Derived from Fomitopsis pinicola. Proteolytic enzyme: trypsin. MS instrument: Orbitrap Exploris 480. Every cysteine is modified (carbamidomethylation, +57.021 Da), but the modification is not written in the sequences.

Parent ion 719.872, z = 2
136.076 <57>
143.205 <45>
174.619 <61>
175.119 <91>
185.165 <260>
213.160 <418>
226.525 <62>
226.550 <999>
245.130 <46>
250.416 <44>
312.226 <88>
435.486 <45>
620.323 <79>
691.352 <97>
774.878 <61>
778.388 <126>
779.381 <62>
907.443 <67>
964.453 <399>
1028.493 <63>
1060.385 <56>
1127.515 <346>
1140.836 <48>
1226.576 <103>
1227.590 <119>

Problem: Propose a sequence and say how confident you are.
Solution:
1) VLVYGESAGGVMTR [very high, 99%]

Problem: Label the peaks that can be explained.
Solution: Y immonium 136.08, y1 175.12, a2 185.17, b2 213.16, b3 312.23, y6 620.32, y7 691.35, y8 778.39, y9 907.44, y10 964.45, y11 1127.52, y12 1226.58, y12 iso1 1227.59

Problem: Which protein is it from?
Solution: Alpha/beta-hydrolase (DAEQUDRAFT_757761, A0A165PH74, Daedalea quercina), residues 362 to 375 (other genes whose proteins hold it: 1).

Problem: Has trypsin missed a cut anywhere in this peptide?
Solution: It has none.

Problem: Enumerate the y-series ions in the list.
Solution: y1, y6, y7, y8, y9, y10, y11 and y12.